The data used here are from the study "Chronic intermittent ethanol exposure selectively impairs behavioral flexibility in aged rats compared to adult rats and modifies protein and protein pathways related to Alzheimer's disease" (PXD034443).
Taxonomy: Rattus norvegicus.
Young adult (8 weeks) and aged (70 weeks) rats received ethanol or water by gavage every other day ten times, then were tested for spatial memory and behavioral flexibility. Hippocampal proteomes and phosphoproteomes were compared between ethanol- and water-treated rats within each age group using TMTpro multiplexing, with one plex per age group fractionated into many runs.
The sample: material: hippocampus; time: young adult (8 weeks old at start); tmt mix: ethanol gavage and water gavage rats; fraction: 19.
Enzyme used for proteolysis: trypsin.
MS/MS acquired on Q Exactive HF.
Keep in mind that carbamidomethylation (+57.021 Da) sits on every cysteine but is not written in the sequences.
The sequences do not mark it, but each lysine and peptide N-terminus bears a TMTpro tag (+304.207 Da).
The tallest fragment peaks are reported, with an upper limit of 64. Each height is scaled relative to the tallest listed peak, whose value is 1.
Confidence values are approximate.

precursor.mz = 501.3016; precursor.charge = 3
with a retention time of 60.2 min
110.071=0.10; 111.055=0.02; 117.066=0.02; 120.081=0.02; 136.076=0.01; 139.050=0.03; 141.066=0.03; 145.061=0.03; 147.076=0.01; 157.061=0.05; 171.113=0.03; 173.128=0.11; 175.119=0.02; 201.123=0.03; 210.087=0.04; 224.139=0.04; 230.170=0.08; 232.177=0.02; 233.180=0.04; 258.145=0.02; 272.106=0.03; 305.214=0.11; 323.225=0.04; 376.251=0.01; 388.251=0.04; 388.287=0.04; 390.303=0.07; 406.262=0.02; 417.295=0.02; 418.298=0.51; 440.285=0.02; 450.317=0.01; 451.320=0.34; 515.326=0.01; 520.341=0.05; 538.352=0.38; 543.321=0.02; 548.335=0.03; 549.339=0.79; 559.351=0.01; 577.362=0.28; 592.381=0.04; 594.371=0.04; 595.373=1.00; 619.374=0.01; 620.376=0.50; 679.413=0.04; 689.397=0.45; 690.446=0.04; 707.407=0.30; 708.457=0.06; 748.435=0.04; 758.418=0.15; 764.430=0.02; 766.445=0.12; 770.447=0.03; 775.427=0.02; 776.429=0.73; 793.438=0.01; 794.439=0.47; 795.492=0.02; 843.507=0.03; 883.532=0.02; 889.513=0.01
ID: LMASSLGSK
Confidence: firm, 99%
Mods: only the fixed ones
Calculated mass: 1500.8831 Da
Mass error: -0.1 ppm
Protein: Cytoplasmic linker associated protein 1 (Clasp1, F1LNQ9)
Position in protein: 278-286
Organism: Rattus norvegicus
Observed mass: 1500.883 Da
Order taken from the database: none
Peaks accounted for:
int GS-CO: 117.066
int GS: 145.061
int LG: 171.113
int SL-CO: 173.128
int SL: 201.123
int SLG: 258.145
cleaved tag: 305.214
a1: 390.303
b1: 418.298
y1: 451.320
y2-H2O: 520.341
y2: 538.352
b2: 549.339
y3-H2O: 577.362
a3: 592.381
y3: 595.373
b3: 620.376
a4: 679.413
b4-H2O: 689.397
y4-H2O: 690.446
b4: 707.407
y4: 708.457
a5: 766.445
b5-H2O: 776.429
b5: 794.439
y5: 795.492
b6-H2O: 889.513